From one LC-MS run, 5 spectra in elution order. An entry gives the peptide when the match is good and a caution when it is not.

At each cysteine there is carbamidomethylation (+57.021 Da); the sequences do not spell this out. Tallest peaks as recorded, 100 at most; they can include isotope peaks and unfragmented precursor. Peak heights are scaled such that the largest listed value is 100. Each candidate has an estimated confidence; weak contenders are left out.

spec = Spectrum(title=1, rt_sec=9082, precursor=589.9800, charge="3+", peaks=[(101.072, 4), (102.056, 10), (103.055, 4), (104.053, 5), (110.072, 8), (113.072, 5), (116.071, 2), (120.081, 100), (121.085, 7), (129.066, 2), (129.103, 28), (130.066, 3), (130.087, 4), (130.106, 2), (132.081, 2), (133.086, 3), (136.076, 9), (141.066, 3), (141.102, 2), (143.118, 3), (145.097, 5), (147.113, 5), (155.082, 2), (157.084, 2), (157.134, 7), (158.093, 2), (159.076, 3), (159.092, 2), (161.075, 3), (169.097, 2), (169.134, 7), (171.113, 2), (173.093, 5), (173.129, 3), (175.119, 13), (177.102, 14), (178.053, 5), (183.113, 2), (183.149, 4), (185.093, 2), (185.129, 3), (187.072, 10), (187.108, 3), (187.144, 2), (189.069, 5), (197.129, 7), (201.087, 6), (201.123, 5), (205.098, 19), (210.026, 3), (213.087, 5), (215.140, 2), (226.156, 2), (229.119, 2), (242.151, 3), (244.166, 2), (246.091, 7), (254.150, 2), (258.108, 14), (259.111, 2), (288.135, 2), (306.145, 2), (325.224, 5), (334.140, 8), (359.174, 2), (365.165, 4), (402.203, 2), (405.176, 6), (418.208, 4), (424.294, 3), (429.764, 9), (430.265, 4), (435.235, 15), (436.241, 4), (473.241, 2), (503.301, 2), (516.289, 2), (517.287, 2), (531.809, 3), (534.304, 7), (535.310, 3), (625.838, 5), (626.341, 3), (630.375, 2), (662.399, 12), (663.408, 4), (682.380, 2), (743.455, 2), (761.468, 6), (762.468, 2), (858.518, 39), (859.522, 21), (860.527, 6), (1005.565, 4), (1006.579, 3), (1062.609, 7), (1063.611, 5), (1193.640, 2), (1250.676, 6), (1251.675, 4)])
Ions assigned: 175.119: y1 +R | 435.235: y3 +PY | 534.304: y4 +V | 662.399: y5 +K | 761.468: y6 +V | 858.518: y7 +P | 429.764: y7^2 | 503.301: y8^2 +F | 1062.609: y9 +G | 531.809: y9^2 | 1193.640: y10 +M | 1250.676: y11 +G | 625.838: y11^2 | 682.380: y12^2 +I | 205.098: b2 +FG | 334.140: b3 +E | 405.176: b4 +A | 158.093: y1-NH3 | 418.208: y3-NH3 | 177.102: a2 | 306.145: a3 | 143.118: int. IG-CO | 157.134: int. AI-CO | 159.076: int. GE-CO | 161.075: int. GM-CO | 169.134: int. PV-CO | 171.113: int. IG | 173.093: int. EA-CO | 185.129: int. AI | 187.072: int. GE | 189.069: int. GM | 197.129: int. PV | 201.087: int. EA | 242.151: int. AIG | 246.091: int. GMG | 258.108: int. GEA | 325.224: int. PVK | 359.174: int. IGMG | 424.294: int. PVKV | 102.056: immonium E | 104.053: immonium M | 120.081: immonium F | 136.076: immonium Y | 121.085: immonium F iso1 | 259.111: int. GEA iso1 | 430.265: y7^2 iso1 | 436.241: y3 iso1 | 535.310: y4 iso1 | 626.341: y11^2 iso1 | 663.408: y5 iso1 | 762.468: y6 iso1 | 859.522: y7 iso1 | 860.527: y7 iso2 | 1063.611: y9 iso1 | 1251.675: y11 iso1
Assignment: FGEAIGMGFPVKVPYR
Confidence: firm
Order not fixed by the main ion series: F1-G2, P14-Y15

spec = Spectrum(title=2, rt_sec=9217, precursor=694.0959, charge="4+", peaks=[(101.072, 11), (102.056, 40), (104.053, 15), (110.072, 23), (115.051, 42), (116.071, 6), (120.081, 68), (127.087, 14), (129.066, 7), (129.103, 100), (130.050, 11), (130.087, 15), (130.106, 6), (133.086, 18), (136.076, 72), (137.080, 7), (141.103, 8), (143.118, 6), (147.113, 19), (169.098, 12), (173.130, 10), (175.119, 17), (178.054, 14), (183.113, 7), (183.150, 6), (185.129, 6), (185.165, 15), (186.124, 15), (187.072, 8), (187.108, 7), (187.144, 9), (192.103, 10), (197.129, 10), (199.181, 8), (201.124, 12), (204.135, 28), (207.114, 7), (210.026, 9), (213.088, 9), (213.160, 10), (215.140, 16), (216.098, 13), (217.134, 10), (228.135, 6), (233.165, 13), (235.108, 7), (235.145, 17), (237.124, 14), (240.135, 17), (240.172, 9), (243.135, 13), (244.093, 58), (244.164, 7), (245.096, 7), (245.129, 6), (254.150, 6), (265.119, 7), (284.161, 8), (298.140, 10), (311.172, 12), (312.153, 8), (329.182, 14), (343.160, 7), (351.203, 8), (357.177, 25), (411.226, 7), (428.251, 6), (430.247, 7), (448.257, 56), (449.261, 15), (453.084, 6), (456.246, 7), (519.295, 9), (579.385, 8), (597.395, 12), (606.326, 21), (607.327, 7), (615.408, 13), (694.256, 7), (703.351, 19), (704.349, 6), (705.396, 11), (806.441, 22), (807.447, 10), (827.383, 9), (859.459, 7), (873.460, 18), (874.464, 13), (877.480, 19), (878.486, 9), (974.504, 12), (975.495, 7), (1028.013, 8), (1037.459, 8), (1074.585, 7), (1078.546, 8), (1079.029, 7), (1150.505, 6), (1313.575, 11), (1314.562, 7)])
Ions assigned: 147.113: y1 +K | 204.135: y2 +G | 351.203: y3 +F | 448.257: y4 +P | 519.295: y5 +A | 606.326: y6 +S | 705.396: y7 +V | 806.441: y8 +T | 877.480: y9 +A | 115.051: b2 +GG | 244.093: b3 +E | 357.177: b4 +L | 456.246: b5 +V | 129.103: y1-H2O | 130.087: y1-NH3 | 186.124: y2-H2O | 187.108: y2-NH3 | 430.247: y4-H2O | 216.098: a3 | 329.182: a4 | 428.251: a5 | 102.056: immonium E | 120.081: immonium F | 136.076: immonium Y | 130.106: y1-H2O iso1 | 137.080: immonium Y iso1 | 245.096: b3 iso1 | 449.261: y4 iso1 | 607.327: y6 iso1 | 807.447: y8 iso1 | 878.486: y9 iso1
Assignment: GGELVYTDSEARDVFEKATVSAPFGK
Confidence: firm
Order not fixed by the main ion series: Y6-K17

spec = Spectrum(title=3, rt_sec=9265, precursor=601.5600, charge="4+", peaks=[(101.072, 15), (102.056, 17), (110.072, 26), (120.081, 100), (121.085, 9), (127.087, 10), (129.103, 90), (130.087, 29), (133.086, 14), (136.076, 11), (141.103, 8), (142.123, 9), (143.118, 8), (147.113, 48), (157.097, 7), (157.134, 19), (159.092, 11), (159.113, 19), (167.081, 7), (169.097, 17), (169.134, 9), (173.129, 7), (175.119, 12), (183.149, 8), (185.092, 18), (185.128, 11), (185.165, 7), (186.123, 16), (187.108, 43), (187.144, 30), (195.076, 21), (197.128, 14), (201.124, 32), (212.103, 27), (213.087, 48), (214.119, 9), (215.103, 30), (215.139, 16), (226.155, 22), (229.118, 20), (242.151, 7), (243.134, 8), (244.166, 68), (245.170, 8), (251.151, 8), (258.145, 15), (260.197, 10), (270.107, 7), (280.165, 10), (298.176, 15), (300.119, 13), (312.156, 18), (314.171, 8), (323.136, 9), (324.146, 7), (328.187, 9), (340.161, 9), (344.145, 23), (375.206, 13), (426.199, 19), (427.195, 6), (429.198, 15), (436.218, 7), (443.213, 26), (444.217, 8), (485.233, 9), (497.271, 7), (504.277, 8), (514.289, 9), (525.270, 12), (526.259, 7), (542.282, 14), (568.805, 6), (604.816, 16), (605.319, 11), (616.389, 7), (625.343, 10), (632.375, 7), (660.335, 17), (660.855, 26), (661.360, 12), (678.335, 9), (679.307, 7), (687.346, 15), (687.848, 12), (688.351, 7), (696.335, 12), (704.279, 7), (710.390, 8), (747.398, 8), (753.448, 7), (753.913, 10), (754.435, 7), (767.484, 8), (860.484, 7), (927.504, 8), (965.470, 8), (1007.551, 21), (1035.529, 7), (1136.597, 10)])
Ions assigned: 147.113: y1 +K | 244.166: y2 +P | 375.206: y3 +M | 616.389: y5 +LK | 753.448: y6 +H | 604.816: y10^2 | 215.103: b2 +VD | 328.187: b3 +I | 443.213: b4 +D | 542.282: b5 +V | 129.103: y1-H2O | 130.087: y1-NH3 | 226.155: y2-H2O | 660.335: y11-NH3^2 | 187.108: a2 | 514.289: a5 | 270.107: int. GPD | 312.156: int. DVP | 344.145: int. DID | 426.199: int. PDVN | 525.270: int. PDVNV | 101.072: immonium Q | 110.072: immonium H | 159.092: immonium W | 245.170: y2 iso1 | 444.217: b4 iso1 | 605.319: y10^2 iso1
Assignment: VDIDVPDVNVQGPDWHLKMPK isolated at M+1
Confidence: good
Order not fixed by the main ion series: V1-D2, P6-Q11, G12-W15, L17-K18

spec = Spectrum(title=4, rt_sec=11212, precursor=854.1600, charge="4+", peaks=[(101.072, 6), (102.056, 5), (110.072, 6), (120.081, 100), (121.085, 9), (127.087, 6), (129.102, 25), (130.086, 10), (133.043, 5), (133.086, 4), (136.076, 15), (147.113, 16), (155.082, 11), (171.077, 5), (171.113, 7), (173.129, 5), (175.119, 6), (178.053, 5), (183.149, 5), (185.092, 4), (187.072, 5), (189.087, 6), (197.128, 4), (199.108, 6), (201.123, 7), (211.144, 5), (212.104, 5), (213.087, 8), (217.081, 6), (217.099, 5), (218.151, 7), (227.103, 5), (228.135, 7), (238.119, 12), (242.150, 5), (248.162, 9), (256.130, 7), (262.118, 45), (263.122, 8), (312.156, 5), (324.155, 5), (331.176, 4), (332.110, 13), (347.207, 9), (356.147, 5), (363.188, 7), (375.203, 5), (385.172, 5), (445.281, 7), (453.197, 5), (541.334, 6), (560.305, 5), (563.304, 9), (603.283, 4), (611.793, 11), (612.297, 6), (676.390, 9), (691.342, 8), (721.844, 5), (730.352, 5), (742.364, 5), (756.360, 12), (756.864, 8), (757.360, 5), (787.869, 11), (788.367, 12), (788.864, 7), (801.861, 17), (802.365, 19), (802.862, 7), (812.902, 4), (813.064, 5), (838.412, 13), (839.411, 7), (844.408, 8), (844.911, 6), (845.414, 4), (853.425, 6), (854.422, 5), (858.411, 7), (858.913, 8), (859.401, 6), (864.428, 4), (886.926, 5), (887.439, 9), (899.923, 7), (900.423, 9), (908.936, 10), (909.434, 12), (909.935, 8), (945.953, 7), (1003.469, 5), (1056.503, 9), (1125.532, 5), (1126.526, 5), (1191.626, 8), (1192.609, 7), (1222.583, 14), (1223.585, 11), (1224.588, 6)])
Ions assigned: 147.113: y1 +K | 218.151: y2 +A | 445.281: y4 +NL | 560.305: y5 +D | 691.342: y6 +M | 838.412: y7 +F | 1125.532: y10 +GTE | 1222.583: y11 +P | 611.793: y11^2 | 262.118: b3 +GGF | 375.203: b4 +L | 908.936: b16^2 | 129.102: y1-H2O | 130.086: y1-NH3 | 201.123: y2-NH3 | 603.283: y11-NH3^2 | 900.423: b16-NH3^2 | 347.207: a4 | 238.119: int. TPG-H2O | 256.130: int. TPG | 324.155: int. PPE | 356.147: int. PEE | 385.172: int. PGTE | 453.197: int. PPEE | 102.056: immonium E | 120.081: immonium F | 133.043: immonium C(cam) | 121.085: immonium F iso1 | 263.122: b3 iso1 | 612.297: y11^2 iso1 | 839.411: y7 iso1 | 909.434: b16^2 iso1 | 909.935: b16^2 iso2 | 1126.526: y10 iso1 | 1223.585: y11 iso1 | 1224.588: y11 iso2
Assignment: GGFLPPEEIKERFDSNCITPGTEFMDNLAK isolated at M+1
Confidence: fair
Other candidates: GGFLPPEEIKERFDSN[Deamidated]CITPGTEFMDNLAK - speculative

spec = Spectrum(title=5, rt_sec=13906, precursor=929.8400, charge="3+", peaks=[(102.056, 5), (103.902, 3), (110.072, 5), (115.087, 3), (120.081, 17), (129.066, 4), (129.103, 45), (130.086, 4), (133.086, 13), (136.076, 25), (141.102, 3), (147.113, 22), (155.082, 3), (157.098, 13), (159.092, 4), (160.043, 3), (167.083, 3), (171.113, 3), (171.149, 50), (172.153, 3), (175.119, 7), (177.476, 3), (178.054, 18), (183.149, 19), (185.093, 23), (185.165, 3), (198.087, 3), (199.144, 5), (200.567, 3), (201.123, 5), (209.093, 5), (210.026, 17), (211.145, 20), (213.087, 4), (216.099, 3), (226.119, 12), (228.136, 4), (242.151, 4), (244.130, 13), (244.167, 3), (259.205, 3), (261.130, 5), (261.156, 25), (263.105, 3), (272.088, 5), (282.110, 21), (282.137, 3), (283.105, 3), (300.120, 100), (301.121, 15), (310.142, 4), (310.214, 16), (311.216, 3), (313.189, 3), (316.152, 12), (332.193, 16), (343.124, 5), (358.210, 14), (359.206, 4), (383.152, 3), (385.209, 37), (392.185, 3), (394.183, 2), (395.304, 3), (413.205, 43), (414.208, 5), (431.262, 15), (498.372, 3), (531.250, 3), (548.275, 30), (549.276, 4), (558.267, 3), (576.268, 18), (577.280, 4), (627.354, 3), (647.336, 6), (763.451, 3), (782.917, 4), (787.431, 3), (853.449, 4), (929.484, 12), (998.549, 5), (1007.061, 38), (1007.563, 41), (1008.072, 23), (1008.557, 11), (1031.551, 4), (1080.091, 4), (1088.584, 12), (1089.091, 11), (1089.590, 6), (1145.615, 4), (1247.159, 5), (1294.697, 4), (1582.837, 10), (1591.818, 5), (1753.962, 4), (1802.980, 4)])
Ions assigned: 147.113: y1 +K | 261.156: y2 +N | 332.193: y3 +A | 431.262: y4 +V | 647.336: y6 +SE | 1802.980: y16 | 1007.061: y18^2 +PL | 1088.584: y19^2 +Y | 1294.697: y23^2 | 199.144: b2 +VV | 129.103: y1-H2O | 130.086: y1-NH3 | 244.130: y2-NH3 | 998.549: y18-NH3^2 | 853.449: b8-H2O | 171.149: a2 | 282.110: int. PSD-H2O | 300.120: int. PSD | 310.214: int. PLV | 316.152: int. SDL | 392.185: int. DLY | 413.205: int. PSDL | 576.268: int. PSDLY | 102.056: immonium E | 120.081: immonium F | 136.076: immonium Y | 172.153: a2 iso1 | 301.121: int. PSD iso1 | 311.216: int. PLV iso1 | 414.208: int. PSDL iso1 | 1007.563: y18^2 iso1 | 1008.072: y18^2 iso2 | 1089.091: y19^2 iso1 | 1089.590: y19^2 iso2
Assignment: VVPSDLYPLVLGFLRDNQLSEVANK isolated at M+1
Confidence: good
Order not fixed by the main ion series: P3-L6, P8-L9, V10-L19, S20-E21

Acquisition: Biological source: Homo sapiens. Conditions of this sample: material: peripheral blood mononuclear cells; treatment: untreated control; extract: nuclear proteins; method: Q Exactive LC-MS/MS. Proteolytic enzyme: trypsin. Fragmented using HCD.